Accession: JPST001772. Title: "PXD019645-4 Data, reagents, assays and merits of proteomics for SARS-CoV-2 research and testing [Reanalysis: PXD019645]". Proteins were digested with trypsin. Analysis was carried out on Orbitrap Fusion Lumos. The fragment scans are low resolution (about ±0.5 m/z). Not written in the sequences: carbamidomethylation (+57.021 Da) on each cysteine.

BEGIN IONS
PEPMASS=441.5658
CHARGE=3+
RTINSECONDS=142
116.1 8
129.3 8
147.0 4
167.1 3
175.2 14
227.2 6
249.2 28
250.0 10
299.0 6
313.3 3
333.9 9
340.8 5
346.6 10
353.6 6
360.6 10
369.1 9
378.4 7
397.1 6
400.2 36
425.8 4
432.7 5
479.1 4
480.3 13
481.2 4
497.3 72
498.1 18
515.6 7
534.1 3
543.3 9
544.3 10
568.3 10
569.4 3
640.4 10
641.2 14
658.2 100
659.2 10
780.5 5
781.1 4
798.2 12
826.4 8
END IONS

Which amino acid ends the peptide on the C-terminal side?
Arginine, symbol R.

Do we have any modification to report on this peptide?
No modification to report.

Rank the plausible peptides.
#1 QREEDPAPPKR [99%]

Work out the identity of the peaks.
175.2 → y1
249.2 → y4++
369.1 → b6-H2O++
378.4 → b6++
397.1 → b3-NH3
400.2 → y3
480.3 → y4-NH3
481.2 → y4-NH3 13C
497.3 → y4
498.1 → y4 13C
543.3 → b4
568.3 → y5
569.4 → y5 13C
641.2 → b5-NH3
658.2 → b5
659.2 → b5 13C
780.5 → y7
826.4 → b7

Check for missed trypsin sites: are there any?
2, namely after R2 and K10.

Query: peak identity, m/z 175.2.
m/z 175.2 is due to y1, that is, the last residue (R), charge 1+.